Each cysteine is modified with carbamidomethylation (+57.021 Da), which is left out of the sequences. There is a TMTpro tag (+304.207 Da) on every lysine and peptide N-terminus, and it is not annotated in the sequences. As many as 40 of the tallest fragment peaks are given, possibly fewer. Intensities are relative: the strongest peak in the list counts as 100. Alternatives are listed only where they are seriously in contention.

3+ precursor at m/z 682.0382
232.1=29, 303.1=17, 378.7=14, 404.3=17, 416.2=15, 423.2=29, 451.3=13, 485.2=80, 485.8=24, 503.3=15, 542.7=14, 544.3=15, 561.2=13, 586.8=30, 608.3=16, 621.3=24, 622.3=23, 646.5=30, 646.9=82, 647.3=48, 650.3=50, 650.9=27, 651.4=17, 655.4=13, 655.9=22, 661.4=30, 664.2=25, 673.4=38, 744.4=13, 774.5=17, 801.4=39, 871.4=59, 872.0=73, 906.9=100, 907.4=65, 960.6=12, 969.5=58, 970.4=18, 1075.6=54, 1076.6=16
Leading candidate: VVGTLADDPAGAEQLAGR (0.99)
Precursor mass error: +0.3 ppm; Intensity explained: 56%; Bonds covered: 14 of 17; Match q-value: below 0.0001; From protein: Uncharacterized protein (KY5_4675, A0A291QE07)
Marked peaks:
232.1=29 (y2), 303.1=17 (y3), 378.7=14 (unassigned), 404.3=17 (b1), 416.2=15 (y4), 423.2=29 (unassigned), 451.3=13 (unassigned), 485.2=80 (y10^2+), 485.8=24 (unassigned), 503.3=15 (b2), 542.7=14 (y11^2+), 544.3=15 (y5), 561.2=13 (unassigned), 586.8=30 (b9^2+), 608.3=16 (unassigned), 621.3=24 (unassigned), 622.3=23 (unassigned), 646.5=30 (unassigned), 646.9=82 (unassigned), 647.3=48 (unassigned), 650.3=50 (unassigned), 650.9=27 (b11^2+), 651.4=17 (unassigned), 655.4=13 (y6-18), 655.9=22 (unassigned), 661.4=30 (b4), 664.2=25 (unassigned), 673.4=38 (y6), 744.4=13 (y7), 774.5=17 (b5), 801.4=39 (y8), 871.4=59 (b15^2+), 872.0=73 (unassigned), 906.9=100 (b16^2+), 907.4=65 (unassigned), 960.6=12 (b7), 969.5=58 (y10), 970.4=18 (y10 M+1), 1075.6=54 (b8), 1076.6=16 (b8 M+1)

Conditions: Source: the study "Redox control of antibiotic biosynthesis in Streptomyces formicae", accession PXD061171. Derived from Streptomyces formicae. Experimental condition: material: whole-cell biomass; medium: SFM agar; time: 5 days growth. The digesting enzyme was trypsin. The peptide ions were fragmented by CID; the mass spectrometer was Orbitrap Eclipse. Fragment masses are of low resolution, good to about 0.5 m/z.